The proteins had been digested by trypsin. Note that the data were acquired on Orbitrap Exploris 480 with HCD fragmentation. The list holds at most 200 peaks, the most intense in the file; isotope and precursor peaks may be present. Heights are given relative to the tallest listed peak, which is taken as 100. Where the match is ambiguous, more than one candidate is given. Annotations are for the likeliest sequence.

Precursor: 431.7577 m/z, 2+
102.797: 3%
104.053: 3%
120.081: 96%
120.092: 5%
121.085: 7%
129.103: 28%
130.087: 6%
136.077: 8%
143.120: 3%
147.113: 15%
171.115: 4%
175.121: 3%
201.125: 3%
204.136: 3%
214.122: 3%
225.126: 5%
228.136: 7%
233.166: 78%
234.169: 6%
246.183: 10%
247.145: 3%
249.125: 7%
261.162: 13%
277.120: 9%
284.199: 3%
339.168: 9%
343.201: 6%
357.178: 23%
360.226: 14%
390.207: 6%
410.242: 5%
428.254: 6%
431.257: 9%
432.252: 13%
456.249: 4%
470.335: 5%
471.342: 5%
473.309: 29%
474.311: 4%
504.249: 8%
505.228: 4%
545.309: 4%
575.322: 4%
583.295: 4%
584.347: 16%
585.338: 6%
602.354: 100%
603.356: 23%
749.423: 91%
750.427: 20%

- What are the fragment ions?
  120.081 imm. F, 121.085 imm. F isotope, 129.103 y(1)-18, 130.087 y(1)-17, 147.113 y(1), 214.122 internal NV, 228.136 internal LN, 233.166 a(2), 234.169 a(2) isotope, 246.183 y(2), 249.125 internal FE-28, 261.162 b(2), 277.120 internal FE, 339.168 internal ELN-18, 343.201 y(3)-17, 357.178 internal ELN, 360.226 y(3), 390.207 b(3), 456.249 internal ELNV, 473.309 y(4), 474.311 y(4) isotope, 504.249 internal FELN, 584.347 y(5)-18, 602.354 y(5), 603.356 y(5) isotope, 749.423 y(6), 750.427 y(6) isotope

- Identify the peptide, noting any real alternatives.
    LFELNVK (confidence 0.99)

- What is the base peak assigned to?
  m/z 602.354, ion y(5), the last 5 residues (ELNVK), charge 1+.

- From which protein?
  Thioredoxin (DEACI_1614, A0A8S0WXH1), residues 83 to 89.

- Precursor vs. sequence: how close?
  Against the calculated m/z of 431.7553, the error is +5.6 ppm.